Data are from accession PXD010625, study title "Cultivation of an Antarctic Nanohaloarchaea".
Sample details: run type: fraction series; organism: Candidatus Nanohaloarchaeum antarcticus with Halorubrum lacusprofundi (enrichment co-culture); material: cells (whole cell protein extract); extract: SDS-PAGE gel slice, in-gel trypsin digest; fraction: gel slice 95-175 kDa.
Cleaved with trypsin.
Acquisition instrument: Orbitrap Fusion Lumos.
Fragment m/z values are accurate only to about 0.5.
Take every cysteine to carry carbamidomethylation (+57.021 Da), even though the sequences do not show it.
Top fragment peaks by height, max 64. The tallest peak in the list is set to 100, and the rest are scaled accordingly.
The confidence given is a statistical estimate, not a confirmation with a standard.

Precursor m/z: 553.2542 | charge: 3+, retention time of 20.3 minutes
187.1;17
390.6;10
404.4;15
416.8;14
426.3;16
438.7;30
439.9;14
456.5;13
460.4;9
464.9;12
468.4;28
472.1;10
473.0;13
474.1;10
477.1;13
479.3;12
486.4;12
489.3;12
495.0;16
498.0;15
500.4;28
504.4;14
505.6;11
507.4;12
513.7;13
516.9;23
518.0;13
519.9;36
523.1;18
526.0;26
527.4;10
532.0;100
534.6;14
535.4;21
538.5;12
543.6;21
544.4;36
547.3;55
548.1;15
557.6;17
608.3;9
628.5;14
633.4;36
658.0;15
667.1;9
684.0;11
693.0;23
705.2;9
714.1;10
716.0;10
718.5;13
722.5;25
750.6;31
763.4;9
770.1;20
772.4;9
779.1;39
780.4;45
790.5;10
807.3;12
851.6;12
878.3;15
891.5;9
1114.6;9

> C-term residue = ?
Lysine, written K.

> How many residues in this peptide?
The peptide is 14 residues long.

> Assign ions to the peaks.
404.4 = y3 or b7 2+, 426.3 = y7 2+, 519.9 = y13 3+, 547.3 = p-H2O 3+, 628.5 = y10 2+, 633.4 = y5, 693.0 = y11 2+, 750.6 = y12 2+, 763.4 = y6-NH3, 779.1 = y13 2+, 780.4 = y6, 807.3 = b7, 851.6 = y7, 878.3 = b8

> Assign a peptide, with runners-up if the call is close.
{"TGDEKM(ox)EAFNDRTK": 0.99}

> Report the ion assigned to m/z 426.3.
The ion observed at m/z 426.3 is y7 2+. It represents the last 7 residues (AFNDRTK), charge 2+.

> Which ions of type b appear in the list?
b7 and b8.

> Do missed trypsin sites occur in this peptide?
After K5 and R12; 2 in total.